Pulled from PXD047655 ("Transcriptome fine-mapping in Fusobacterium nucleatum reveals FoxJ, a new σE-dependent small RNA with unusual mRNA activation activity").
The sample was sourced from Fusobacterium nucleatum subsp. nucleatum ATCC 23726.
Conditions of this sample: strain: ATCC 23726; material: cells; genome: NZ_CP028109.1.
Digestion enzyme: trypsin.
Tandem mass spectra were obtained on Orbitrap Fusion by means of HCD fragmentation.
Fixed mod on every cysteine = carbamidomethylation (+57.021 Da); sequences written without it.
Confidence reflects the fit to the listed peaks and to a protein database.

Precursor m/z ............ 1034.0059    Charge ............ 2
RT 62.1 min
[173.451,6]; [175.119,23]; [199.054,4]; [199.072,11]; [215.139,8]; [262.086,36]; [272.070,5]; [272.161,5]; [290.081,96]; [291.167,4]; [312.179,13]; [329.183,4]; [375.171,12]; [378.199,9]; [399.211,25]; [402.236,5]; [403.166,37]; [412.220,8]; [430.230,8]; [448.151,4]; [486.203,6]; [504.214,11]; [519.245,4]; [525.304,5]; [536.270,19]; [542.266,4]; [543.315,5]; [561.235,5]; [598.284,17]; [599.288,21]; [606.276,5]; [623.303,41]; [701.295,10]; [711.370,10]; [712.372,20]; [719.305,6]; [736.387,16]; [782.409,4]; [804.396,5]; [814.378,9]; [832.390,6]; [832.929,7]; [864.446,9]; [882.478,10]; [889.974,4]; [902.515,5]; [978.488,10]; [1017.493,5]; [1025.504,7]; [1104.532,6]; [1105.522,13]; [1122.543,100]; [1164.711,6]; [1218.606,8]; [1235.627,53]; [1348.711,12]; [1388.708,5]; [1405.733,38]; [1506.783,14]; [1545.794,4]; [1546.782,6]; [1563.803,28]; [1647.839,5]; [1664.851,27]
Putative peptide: CEITGTGLISGNQISHSHR
Chance of being right: 0.99
Mods: only the fixed ones
Bond coverage: 16 of 18
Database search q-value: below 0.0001
Residues the ladder does not order: C1-E2, S10-G11
Ions assigned:
[173.451,6] "n/a"; [175.119,23] "y(1)"; [199.054,4] "n/a"; [199.072,11] "n/a"; [215.139,8] "int(IT)"; [262.086,36] "a(2)"; [272.070,5] "b(2)-H2O"; [272.161,5] "int(ITG)"; [290.081,96] "b(2)"; [291.167,4] "n/a"; [312.179,13] "y(2)"; [329.183,4] "int(QIS)"; [375.171,12] "a(3)"; [378.199,9] "n/a"; [399.211,25] "y(3)"; [402.236,5] "n/a"; [403.166,37] "b(3)"; [412.220,8] "n/a"; [430.230,8] "n/a"; [448.151,4] "n/a"; [486.203,6] "b(4)-H2O"; [504.214,11] "b(4)"; [519.245,4] "y(4)-NH3"; [525.304,5] "n/a"; [536.270,19] "y(4)"; [542.266,4] "n/a"; [543.315,5] "n/a"; [561.235,5] "b(5)"; [598.284,17] "n/a"; [599.288,21] "n/a"; [606.276,5] "y(5)-NH3"; [623.303,41] "y(5)"; [701.295,10] "b(7)-H2O"; [711.370,10] "n/a"; [712.372,20] "n/a"; [719.305,6] "b(7)"; [736.387,16] "y(6)"; [782.409,4] "y(15)++"; [804.396,5] "a(8)"; [814.378,9] "b(8)-H2O"; [832.390,6] "b(8)"; [832.929,7] "y(16)++"; [864.446,9] "y(7)"; [882.478,10] "n/a"; [889.974,4] "n/a"; [902.515,5] "n/a"; [978.488,10] "y(8)"; [1017.493,5] "y(9)-H2O"; [1025.504,7] "parent-NH3++"; [1104.532,6] "y(10)-H2O"; [1105.522,13] "y(10)-NH3"; [1122.543,100] "y(10)"; [1164.711,6] "n/a"; [1218.606,8] "y(11)-NH3"; [1235.627,53] "y(11)"; [1348.711,12] "y(12)"; [1388.708,5] "y(13)-NH3"; [1405.733,38] "y(13)"; [1506.783,14] "y(14)"; [1545.794,4] "y(15)-H2O"; [1546.782,6] "y(15)-NH3"; [1563.803,28] "y(15)"; [1647.839,5] "y(16)-NH3"; [1664.851,27] "y(16)"